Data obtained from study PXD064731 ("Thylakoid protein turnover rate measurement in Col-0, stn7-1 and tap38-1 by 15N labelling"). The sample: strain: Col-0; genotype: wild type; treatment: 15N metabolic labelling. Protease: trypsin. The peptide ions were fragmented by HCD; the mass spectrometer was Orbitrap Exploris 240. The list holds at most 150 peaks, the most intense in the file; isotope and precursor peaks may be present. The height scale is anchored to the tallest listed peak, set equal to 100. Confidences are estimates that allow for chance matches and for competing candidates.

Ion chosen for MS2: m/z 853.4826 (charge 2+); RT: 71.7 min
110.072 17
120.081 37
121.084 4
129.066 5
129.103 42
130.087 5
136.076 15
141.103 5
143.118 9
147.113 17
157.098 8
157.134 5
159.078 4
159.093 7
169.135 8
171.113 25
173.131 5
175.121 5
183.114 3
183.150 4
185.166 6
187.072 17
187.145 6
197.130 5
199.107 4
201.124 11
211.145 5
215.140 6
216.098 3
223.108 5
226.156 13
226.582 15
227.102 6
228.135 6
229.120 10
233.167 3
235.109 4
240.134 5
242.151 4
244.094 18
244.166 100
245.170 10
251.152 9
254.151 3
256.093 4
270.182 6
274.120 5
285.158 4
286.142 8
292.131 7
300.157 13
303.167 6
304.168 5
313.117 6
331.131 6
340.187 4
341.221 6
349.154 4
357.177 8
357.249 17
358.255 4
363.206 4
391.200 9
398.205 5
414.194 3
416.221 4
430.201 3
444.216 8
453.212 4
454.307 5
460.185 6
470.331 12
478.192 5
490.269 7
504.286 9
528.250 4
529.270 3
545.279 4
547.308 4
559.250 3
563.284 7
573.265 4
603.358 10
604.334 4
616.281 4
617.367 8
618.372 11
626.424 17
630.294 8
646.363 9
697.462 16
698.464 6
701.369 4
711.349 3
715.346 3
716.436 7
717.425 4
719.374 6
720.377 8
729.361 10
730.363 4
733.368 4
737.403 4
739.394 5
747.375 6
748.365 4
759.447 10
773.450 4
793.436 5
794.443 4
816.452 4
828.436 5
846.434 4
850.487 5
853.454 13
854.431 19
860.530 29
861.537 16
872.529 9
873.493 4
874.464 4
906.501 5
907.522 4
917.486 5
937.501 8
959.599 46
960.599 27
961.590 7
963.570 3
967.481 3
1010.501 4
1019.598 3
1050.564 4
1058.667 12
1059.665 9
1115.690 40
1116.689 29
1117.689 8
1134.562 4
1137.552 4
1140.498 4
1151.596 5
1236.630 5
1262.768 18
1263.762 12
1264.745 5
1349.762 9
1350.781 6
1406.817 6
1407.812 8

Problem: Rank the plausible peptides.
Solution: LGEGSFGVVYAGVLLPK (prob. 99%)

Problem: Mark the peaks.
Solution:
  244.166 y2
  959.599 y9
  129.103 y1-H2O
  1115.690 y11
  120.081 immonium F
  860.530 y8
  1116.689 y11 isotope
  960.599 y9 isotope
  171.113 b2
  1262.768 y12
  244.094 int GEG
  147.113 y1
  357.249 y3
  626.424 y6
  187.072 int GE
  861.537 y8 isotope
  697.462 y7
  136.076 immonium Y
  226.156 y2-H2O
  300.157 b3
  1058.667 y10
  470.331 y4
  1263.762 y12 isotope
  729.361 b8-H2O
  245.170 y2 isotope
  143.118 a2
  1349.762 y13
  1059.665 y10 isotope
  391.200 int SFGV
  357.177 b4
  630.294 b7-H2O
  157.098 int GV
  1407.812 y14 isotope
  1117.689 y11 2nd isotope
  444.216 b5
  292.131 int GSF
  747.375 b8
  341.221 int AGVL
  1406.817 y14
  270.182 int GVL
  698.464 y7 isotope
  719.374 a8
  228.135 int AGV
  130.087 y1-NH3
  828.436 b9-H2O
  274.120 int GSF-H2O
  304.168 int FGV
  211.145 int LP
  129.066 int AG
  1236.630 b13
  159.078 int GE-CO
  183.150 int LP-CO
  358.255 y3 isotope
  730.363 b8-H2O isotope
  846.434 b9
  1137.552 b12
  573.265 b6-H2O
  235.109 int SF
  349.154 int GSFG
  121.084 immonium F isotope

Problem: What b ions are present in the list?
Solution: b2, b3, b4, b5, b8, b9, b12 and b13.

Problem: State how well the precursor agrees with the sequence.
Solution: Theoretical m/z 853.4798; mass error +3.3 ppm.